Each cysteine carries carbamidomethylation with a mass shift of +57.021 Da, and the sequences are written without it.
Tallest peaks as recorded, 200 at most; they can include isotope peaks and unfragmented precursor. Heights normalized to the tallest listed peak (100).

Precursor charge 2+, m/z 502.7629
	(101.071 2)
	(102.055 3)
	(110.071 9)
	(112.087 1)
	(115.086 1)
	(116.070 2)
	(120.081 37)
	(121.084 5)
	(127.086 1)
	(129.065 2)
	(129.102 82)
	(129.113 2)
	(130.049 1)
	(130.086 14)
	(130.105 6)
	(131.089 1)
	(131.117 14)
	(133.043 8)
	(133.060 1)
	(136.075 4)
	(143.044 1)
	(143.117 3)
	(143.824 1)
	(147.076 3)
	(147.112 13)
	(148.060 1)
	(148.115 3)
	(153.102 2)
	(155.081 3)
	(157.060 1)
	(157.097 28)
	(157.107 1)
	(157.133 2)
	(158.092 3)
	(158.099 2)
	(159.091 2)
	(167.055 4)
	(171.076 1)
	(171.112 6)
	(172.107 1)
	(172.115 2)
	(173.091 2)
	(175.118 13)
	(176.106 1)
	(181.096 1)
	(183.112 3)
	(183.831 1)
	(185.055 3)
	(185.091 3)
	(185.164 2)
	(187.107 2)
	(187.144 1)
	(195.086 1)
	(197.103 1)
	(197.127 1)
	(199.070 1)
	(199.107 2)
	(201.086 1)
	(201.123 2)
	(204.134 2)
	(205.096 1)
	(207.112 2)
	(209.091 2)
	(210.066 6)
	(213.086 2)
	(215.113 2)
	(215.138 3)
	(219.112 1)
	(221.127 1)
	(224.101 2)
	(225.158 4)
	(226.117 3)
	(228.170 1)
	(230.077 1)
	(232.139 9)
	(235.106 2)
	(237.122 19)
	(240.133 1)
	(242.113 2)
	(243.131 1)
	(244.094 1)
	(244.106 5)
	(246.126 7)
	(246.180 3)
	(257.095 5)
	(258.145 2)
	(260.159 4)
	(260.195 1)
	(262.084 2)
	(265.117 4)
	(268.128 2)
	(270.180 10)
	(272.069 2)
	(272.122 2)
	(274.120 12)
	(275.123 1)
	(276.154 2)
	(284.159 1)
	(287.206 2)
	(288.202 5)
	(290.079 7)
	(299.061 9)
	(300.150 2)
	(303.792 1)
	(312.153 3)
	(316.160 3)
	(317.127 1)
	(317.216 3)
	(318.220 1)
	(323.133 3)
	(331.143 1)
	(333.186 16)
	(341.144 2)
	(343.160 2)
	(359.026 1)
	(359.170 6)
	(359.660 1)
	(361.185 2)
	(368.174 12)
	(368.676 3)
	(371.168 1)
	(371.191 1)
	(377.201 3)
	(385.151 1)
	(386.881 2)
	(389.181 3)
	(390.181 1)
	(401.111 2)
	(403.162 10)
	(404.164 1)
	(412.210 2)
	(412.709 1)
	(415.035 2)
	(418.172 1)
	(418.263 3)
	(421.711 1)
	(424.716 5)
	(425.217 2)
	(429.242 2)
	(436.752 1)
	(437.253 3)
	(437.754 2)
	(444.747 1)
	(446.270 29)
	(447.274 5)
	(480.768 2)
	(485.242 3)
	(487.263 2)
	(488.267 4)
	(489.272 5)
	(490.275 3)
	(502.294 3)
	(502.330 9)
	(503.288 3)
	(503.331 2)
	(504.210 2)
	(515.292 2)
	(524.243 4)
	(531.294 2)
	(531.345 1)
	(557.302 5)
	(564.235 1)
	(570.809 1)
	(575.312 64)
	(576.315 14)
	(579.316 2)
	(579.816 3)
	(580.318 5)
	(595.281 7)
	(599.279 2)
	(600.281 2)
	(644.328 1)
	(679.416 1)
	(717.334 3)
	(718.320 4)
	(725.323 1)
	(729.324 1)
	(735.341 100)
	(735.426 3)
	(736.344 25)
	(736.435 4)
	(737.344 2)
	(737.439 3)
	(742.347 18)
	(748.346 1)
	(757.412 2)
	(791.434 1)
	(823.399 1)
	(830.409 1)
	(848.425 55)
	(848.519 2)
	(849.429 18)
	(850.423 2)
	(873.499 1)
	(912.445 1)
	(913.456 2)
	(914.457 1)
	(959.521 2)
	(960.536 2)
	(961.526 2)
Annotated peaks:
102.06  E immonium
112.09  R-NH3 immonium
129.10  a(2)
129.11  R immonium
133.04  C(cam) immonium
157.10  b(2)
157.11  y(1)-H2O
158.09  y(1)-NH3
175.12  y(1)
187.14  internal-LT-CO
197.13  internal-LT-H2O
215.11  y(2)-NH3
215.14  internal-LT
232.14  y(2)
243.13  internal-EL
246.13  internal-LC-CO
262.08  internal-CE-CO
270.18  b(3)
272.07  internal-CE-H2O
274.12  internal-LC
275.12  internal-LC isotope
290.08  internal-CE
316.16  y(3)-NH3
333.19  y(3)
359.17  y(6)-H2O^2+
359.66  y(6)-NH3^2+
368.17  y(6)^2+
368.68  y(6)^2+ isotope
385.15  internal-LCE-H2O
403.16  internal-LCE
404.16  internal-LCE isotope
424.72  y(7)^2+
425.22  y(7)^2+ isotope
429.24  y(4)-NH3
446.27  y(4)
447.27  y(4) isotope
504.21  internal-CELT
557.30  y(5)-H2O
575.31  y(5)
576.32  y(5) isotope
717.33  y(6)-H2O
718.32  y(6)-NH3
735.34  y(6)
736.34  y(6) isotope
737.34  y(6) 2nd isotope
830.41  b(8)
848.43  y(7)
849.43  y(7) isotope
Proposed peptide: GVLCELTGR (0.99)
Formula: C41H73N13O14S; Theoretical neutral mass: 1003.5121 Da; Precursor mass error: -0.8 ppm; Matched intensity: 57%; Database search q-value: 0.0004; Protein match: Pyruvate dehydrogenase E1 component subunit alpha (LOC116294308, A0A6P8HRK4); Precursor neutral mass: 1003.511 Da
Probable second peptide in the scan: DNKPGSFTPTSHGFLTAVK, 4+, precursor 501.76. Ions: y(1) 147.11, b(2) 230.08, y(2) 246.18, y(3) 317.22, y(4) 418.26, y(5) 531.35, b(6) 599.28, y(9) 959.52

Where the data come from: Organism of origin: Actinia fragacea. The protease used was trypsin. The fragmentation method was HCD, and the measurements were made on Q Exactive HF.